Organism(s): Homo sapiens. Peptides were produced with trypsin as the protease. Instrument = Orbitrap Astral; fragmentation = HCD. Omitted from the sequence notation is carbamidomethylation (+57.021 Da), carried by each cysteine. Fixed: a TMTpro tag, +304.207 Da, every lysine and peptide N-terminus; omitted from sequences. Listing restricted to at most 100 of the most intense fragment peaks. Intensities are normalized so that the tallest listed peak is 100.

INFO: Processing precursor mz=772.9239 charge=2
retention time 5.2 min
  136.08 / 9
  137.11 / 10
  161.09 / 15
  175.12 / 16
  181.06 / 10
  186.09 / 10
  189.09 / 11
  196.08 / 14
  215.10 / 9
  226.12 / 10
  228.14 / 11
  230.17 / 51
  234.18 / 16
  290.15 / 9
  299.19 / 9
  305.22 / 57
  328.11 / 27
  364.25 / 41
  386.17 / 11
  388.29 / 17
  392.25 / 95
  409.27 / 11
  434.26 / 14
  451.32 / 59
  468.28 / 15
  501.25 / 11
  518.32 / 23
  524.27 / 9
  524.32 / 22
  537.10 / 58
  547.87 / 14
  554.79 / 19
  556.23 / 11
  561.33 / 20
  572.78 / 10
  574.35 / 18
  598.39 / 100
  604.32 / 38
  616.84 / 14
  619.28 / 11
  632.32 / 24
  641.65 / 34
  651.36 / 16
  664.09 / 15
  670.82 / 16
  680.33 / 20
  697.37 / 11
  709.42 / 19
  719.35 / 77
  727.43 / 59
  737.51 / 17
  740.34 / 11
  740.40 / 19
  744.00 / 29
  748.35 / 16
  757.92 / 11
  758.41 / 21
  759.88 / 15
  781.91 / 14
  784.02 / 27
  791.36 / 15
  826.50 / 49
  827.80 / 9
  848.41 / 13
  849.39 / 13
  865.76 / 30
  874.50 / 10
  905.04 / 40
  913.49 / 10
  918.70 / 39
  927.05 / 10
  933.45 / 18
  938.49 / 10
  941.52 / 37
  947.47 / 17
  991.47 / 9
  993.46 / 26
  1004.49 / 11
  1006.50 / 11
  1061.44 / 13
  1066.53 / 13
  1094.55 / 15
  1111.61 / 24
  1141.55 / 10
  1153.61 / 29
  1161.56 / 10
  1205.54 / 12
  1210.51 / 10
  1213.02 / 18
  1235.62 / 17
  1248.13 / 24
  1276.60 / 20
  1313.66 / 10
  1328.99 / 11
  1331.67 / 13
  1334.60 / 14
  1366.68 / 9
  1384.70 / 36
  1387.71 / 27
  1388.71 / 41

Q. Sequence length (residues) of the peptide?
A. 8 residues in total.

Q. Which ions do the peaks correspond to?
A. [(451.32, "y1"), (598.39, "y2"), (727.43, "y3"), (826.50, "y4"), (941.52, "y5"), (1153.61, "y7"), (392.25, "b1"), (604.32, "b3"), (719.35, "b4"), (947.47, "b6"), (709.42, "y3-H2O"), (364.25, "a1"), (328.11, "int(PDD)"), (305.22, "whole tag")]

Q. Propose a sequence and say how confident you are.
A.
* SPDDVEFK | confident, 99%

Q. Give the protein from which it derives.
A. Tyrosine-protein phosphatase non-receptor type substrate 1 (SIRPA, P78324), residues 128 to 135; it is shared, with other genes numbering 1.

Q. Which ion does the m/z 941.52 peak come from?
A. Identity of m/z 941.52: y5 - the last 5 residues (DVEFK), charge 1+.

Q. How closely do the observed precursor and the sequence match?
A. The deviation from the calculated m/z of 772.9262 is -3.0 ppm.

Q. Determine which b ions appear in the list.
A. b1, b3, b4 and b6.